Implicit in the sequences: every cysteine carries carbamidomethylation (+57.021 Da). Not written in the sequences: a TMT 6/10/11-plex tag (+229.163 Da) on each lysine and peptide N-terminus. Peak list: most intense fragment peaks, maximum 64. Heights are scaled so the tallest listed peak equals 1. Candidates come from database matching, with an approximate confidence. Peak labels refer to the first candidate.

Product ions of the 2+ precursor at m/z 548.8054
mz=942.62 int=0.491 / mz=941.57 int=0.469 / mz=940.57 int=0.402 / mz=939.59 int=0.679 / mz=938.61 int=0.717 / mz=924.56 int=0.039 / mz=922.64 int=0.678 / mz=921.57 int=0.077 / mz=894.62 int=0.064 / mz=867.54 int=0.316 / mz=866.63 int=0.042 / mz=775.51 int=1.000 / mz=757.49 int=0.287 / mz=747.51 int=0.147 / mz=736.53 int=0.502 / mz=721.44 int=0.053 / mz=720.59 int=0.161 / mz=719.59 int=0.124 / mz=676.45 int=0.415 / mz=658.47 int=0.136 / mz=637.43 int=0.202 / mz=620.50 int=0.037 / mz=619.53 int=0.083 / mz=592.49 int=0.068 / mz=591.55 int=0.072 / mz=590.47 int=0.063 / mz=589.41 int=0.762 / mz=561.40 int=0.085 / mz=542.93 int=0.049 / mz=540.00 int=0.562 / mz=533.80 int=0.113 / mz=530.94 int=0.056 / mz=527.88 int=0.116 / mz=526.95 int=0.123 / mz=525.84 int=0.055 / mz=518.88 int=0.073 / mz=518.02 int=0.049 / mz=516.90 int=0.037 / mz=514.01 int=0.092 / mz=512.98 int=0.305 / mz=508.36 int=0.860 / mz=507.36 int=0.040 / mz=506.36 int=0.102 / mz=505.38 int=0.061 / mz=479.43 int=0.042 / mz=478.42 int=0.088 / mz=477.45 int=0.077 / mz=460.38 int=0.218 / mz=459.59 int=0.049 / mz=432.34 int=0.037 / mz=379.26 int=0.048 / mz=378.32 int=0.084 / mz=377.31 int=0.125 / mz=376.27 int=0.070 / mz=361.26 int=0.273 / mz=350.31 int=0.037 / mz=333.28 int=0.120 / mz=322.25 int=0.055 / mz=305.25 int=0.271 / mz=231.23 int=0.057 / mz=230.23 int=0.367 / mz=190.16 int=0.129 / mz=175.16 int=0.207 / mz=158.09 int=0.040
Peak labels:
mz,ion
175.16,y1
322.25,y2
508.36,y4
637.43,y5
736.53,y6
361.26,b1
460.38,b2
589.41,b3
676.45,b4
775.51,b5
922.64,b6
158.09,y1-NH3
305.25,y2-NH3
658.47,b4-H2O
757.49,b5-H2O
333.28,a1
432.34,a2
561.40,a3
747.51,a5
894.62,a6
540.00,p-H2O 2+
590.47,b3 isotope
Proposed peptides:
1. MVESVFR, very high
Mods: only the fixed ones; Monoisotopic mass: 1095.5950 Da; Bonds covered: 6 of 6; Neutral mass: 1095.596 Da; Order not shown by the fragments: none

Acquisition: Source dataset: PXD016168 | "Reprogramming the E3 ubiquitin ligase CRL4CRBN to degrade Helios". Species sampled: Homo sapiens. Conditions of this sample: run type: fraction series; strain: Jurkat; material: cells; health: T-cell acute lymphoblastic leukemia cell line; time: 4 hours; tmt channels: vehicle (DMSO) x3, ALV1 1 µM, ALV2 1 µM; fraction: 19. The sample was digested using trypsin. MS2 spectra: CID, acquired on Orbitrap Fusion Lumos. Fragments were measured at unit resolution, so match them within 0.5 m/z.